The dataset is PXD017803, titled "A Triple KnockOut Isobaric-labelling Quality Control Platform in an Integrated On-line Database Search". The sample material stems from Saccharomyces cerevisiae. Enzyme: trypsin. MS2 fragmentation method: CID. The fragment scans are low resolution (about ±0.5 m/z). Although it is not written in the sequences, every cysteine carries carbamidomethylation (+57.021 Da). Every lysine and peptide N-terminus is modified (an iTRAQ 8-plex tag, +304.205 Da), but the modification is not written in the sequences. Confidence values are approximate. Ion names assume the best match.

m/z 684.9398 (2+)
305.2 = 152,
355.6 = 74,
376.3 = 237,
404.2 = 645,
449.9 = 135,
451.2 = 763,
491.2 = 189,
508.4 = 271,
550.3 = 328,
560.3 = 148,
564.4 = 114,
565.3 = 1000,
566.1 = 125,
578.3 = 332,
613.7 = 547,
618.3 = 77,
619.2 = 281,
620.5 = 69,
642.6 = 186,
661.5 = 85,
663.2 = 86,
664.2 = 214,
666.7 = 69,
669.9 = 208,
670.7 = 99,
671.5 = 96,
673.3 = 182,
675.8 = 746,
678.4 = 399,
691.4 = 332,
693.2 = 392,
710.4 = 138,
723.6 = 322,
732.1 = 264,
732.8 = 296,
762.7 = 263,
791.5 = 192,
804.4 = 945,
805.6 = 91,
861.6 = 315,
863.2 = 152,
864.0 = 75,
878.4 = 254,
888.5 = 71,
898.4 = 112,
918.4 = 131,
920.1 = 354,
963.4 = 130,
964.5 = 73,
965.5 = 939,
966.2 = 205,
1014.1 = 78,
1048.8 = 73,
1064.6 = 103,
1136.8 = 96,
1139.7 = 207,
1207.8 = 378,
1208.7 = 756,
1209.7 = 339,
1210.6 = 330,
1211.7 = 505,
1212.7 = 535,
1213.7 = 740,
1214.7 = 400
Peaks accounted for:
451.2 → y1
508.4 → y2
565.3 → y3
678.4 → y4
791.5 → y5
878.4 → y6
965.5 → y7
404.2 → b1
491.2 → b2
578.3 → b3
691.4 → b4
804.4 → b5
861.6 → b6
918.4 → b7
560.3 → b3-H2O
673.3 → b4-H2O
376.3 → a1
550.3 → a3
675.8 → parent-H2O++
805.6 → b5 isotope
Suggested sequence: VSSIIGGK (99%)
Modified residues: only the fixed ones | Calculated mass: 1367.8598 Da | Bond coverage: 7 of 7 | From protein: Alanine--tRNA ligase, mitochondrial (ALA1, P40825) | Observed mass: 1367.865 Da | Residues whose order the peaks leave open: none